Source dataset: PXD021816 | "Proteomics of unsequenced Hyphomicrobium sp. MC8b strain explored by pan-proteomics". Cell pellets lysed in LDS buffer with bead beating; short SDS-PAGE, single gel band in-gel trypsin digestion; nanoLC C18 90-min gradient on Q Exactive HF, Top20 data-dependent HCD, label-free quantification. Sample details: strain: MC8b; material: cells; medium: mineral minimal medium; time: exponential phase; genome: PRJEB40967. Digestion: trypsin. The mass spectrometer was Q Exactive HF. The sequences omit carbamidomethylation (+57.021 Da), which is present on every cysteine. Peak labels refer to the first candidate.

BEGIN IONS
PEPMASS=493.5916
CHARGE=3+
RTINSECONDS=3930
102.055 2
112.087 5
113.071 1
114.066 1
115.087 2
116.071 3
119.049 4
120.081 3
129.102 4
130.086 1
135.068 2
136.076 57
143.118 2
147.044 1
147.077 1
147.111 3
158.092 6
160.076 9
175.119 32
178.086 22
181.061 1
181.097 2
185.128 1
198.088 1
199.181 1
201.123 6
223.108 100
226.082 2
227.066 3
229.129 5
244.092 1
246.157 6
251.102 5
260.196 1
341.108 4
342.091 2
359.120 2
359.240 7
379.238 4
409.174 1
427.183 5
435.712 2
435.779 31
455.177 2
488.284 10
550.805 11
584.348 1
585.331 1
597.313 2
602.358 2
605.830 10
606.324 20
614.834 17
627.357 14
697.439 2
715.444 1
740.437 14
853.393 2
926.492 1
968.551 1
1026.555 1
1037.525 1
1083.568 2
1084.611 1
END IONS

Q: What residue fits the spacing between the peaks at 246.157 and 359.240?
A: For a gap of 113.083, the match is leucine or isoleucine (L/I), with residue mass 113.084.

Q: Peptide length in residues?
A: Residues: 12.

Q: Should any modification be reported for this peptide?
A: None.

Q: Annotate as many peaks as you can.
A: y1 +R (175.119); y2 +A (246.157); y3 +L (359.240); y4 +E (488.284); y6++ +IR (379.238); y7++ +I (435.779); y9++ +DD (550.805); y10++ +Q (614.834); b2 +SY (251.102); y1-NH3 (158.092); y2-NH3 (229.129); y5-NH3 (627.357); y6-NH3 (740.437); y8-NH3 (968.551); y9-NH3 (1083.568); y10-H2O++ (605.830); y10-NH3++ (606.324); a2 (223.108); internal LA (185.128); internal QD (244.092); internal QDD (359.120); imm(E) (102.055); imm(R-NH3) (112.087); imm(Y) (136.076)

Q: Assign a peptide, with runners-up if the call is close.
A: SYQDDIIRELAR
Chance of being right: 99%
Also possible: nothing close

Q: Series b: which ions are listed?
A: b2.